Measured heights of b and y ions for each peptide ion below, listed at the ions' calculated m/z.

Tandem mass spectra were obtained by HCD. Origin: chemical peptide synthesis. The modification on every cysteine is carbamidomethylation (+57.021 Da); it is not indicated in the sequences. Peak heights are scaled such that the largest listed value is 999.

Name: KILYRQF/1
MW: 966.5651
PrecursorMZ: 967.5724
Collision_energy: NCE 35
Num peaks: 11
166.086 20 y1
242.186 80 b2
294.145 170 y2
355.270 230 b3
450.246 190 y3
518.334 170 b4
613.309 150 y4
674.435 999 b5
726.393 130 y5
802.493 260 b6
839.477 60 y6

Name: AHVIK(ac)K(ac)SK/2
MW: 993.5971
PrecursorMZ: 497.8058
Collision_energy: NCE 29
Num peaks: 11
147.113 210 y1
209.103 999 b2
234.145 90 y2
308.172 350 b3
404.250 140 y3
421.256 40 b4
462.287 410 y7(2+)
574.356 210 y4
591.361 40 b5
687.440 529 y5
786.508 889 y6

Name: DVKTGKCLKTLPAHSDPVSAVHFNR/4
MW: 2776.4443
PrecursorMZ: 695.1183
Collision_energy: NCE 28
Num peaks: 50
175.119 250 y1
215.103 107 b2
287.148 285 y4(2+)
289.162 107 y2
336.682 107 y5(2+)
343.198 71 b3
372.201 71 y6(2+)
415.717 143 y7(2+)
436.230 285 y3
444.245 178 b4
455.893 143 y12(3+)
511.923 392 y14(3+)
513.778 820 y9(2+)
515.789 250 b9(2+)
517.289 71 b14(3+)
546.299 143 b15(3+)
549.618 107 y15(3+)
566.313 107 b10(2+)
571.291 71 y10(2+)
573.289 606 y4
584.642 999 b16(3+)
614.807 107 y11(2+)
616.993 214 b17(3+)
622.855 535 b11(2+)
629.362 71 b6
650.016 143 b18(3+)
672.358 285 y5
679.026 107 b19(3+)
683.337 464 y12(2+)
706.900 178 b13(2+)
717.037 107 y19(3+)
718.855 178 y13(2+)
743.395 214 y6
767.381 999 y14(2+)
775.430 143 b14(2+)
778.743 143 y21(3+)
781.414 107 b22(3+)
812.425 392 y22(3+)
818.946 107 b15(2+)
823.924 107 y15(2+)
830.427 535 y7
855.124 178 y23(3+)
874.447 178 y16(2+)
876.459 357 b16(2+)
902.476 178 b8
929.495 107 y8
1026.548 606 y9
1053.554 71 b20(2+)
1141.575 107 y10
1244.703 71 b11

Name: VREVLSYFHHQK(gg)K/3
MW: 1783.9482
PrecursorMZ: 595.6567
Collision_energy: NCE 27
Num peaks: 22
147.113 260 y1
327.688 400 y4(2+)
342.706 50 b6(2+)
389.251 240 y2
396.217 529 y5(2+)
469.751 160 y6(2+)
517.309 270 y3
551.283 90 y7(2+)
566.301 519 b9(2+)
634.830 290 b10(2+)
651.341 80 y9(2+)
654.368 999 y4
684.404 200 b6
698.860 330 b11(2+)
700.875 100 y10(2+)
765.397 120 y11(2+)
791.427 430 y5
819.929 360 b12(2+)
847.467 519 b7
938.495 90 y6
994.536 709 b8
1131.595 290 b9

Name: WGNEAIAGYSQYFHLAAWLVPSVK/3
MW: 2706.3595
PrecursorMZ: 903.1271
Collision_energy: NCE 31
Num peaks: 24
147.113 50 y1
244.108 40 b2
246.181 70 y2
333.213 40 y3
358.151 100 b3
430.266 999 y4
487.194 80 b4
529.334 100 y5
558.231 70 b5
642.419 50 y6
671.315 40 b6
742.352 10 b7
828.498 50 y7
873.472 40 y15(2+)
899.535 60 y8
955.004 10 y16(2+)
970.572 100 y9
983.515 80 y17(2+)
1019.033 130 y18(2+)
1075.575 50 y19(2+)
1083.656 70 y10
1111.094 30 y20(2+)
1220.715 80 y11
1367.783 50 y12

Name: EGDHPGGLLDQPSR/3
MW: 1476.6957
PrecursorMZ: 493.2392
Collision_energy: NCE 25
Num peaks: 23
175.119 60 y1
180.106 120 y3(2+)
187.071 50 b2
244.135 30 y4(2+)
262.151 50 y2
301.648 70 y5(2+)
358.190 100 y6(2+)
359.204 999 y3
382.172 30 b8(2+)
438.714 20 b9(2+)
439.157 40 b4
487.262 410 y4
496.228 50 b10(2+)
520.280 60 y10(2+)
560.257 10 b11(2+)
602.289 769 y5
646.323 160 y12(2+)
650.253 20 b7
674.834 40 y13(2+)
715.373 110 y6
763.337 460 b8
876.421 130 b9
991.448 100 b10

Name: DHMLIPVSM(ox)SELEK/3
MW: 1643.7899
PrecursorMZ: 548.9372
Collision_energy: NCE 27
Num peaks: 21
147.113 40 y1
253.093 60 b2
276.155 20 y2
305.655 20 b5(2+)
354.181 240 b6(2+)
376.678 20 y6(2+)
384.134 140 b3
389.239 30 y3
420.194 140 y7(2+)
447.231 10 b8(2+)
497.218 460 b4
518.255 420 y9(2+)
605.314 170 y5
610.302 999 b5
631.339 10 y11(2+)
707.354 50 b6
752.349 120 y6
806.423 60 b7
839.382 699 y7
938.450 110 y8
1035.503 80 y9

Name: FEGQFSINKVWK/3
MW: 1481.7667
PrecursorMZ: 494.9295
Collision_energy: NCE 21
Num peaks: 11
147.113 10 y1
277.118 190 b2
333.192 10 y2
437.761 10 y7(2+)
511.295 50 y8(2+)
575.324 20 y9(2+)
603.835 999 y10(2+)
668.356 280 y11(2+)
674.398 30 y5
874.515 20 y7
1021.583 20 y8

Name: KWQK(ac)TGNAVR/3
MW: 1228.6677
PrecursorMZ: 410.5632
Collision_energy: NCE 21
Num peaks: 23
173.116 10 y3(2+)
175.119 110 y1
230.137 40 y4(2+)
258.648 30 y5(2+)
274.187 170 y2
307.176 240 b4(2+)
309.172 60 y6(2+)
315.182 60 b2
345.224 370 y3
357.700 240 b5(2+)
386.211 100 b6(2+)
394.225 200 y7(2+)
443.240 270 b3
458.254 40 y8(2+)
459.267 579 y4
478.751 70 b8(2+)
516.289 999 y5
551.294 10 y9(2+)
613.346 270 b4
617.337 400 y6
714.393 60 b5
771.415 60 b6
885.458 30 b7

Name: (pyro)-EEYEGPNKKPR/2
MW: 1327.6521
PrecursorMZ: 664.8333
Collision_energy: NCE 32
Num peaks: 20
175.119 110 y1
241.082 20 b2
272.172 609 y2
321.706 10 y5(2+)
370.232 160 y6(2+)
398.743 999 y7(2+)
400.267 390 y3
404.145 170 b3
463.264 160 y8(2+)
528.362 110 y4
533.188 30 b4
544.796 300 y9(2+)
590.209 40 b5
642.405 60 y5
739.457 300 y6
796.479 500 y7
925.521 120 y8
1057.495 130 b9
1088.585 20 y9
1154.548 20 b10

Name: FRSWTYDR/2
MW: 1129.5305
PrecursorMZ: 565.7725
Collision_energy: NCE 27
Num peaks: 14
175.119 999 y1
290.146 26 y2
304.177 131 b2
391.209 39 b3
453.209 39 y3
478.717 13 b7(2+)
492.238 53 y7(2+)
554.257 92 y4
577.288 39 b4
678.336 92 b5
740.336 79 y5
827.368 394 y6
841.399 92 b6
956.426 776 b7

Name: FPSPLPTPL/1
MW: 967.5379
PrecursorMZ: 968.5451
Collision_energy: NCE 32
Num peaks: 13
229.155 999 y2
245.128 130 b2
330.202 70 y3
332.160 160 b3
427.255 330 y4
429.213 120 b4
540.339 40 y5
542.297 330 b5
637.392 150 y6
639.350 20 b6
724.424 30 y7
740.398 130 b7
821.477 40 y8

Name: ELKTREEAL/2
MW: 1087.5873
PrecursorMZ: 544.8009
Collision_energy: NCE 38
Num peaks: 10
132.102 370 y1
203.139 190 y2
423.738 110 y7(2+)
479.254 150 b8(2+)
480.280 100 y8(2+)
617.325 180 y5
718.373 999 y6
846.468 799 y7
886.463 160 b7
957.500 140 b8

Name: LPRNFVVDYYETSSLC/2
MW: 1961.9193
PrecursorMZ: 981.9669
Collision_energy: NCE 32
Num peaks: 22
179.048 999 y1
292.133 400 y2
367.245 60 b3
379.165 60 y3
466.197 30 y4
471.264 130 b8(2+)
481.288 40 b4
552.795 120 b9(2+)
567.244 40 y5
628.357 90 b5
634.327 30 b10(2+)
698.848 140 b11(2+)
727.425 270 b6
749.372 70 b12(2+)
826.493 330 b7
941.520 749 b8
1104.584 480 b9
1267.647 290 b10
1396.690 300 b11
1497.737 50 b12
1584.769 50 b13
1671.801 70 b14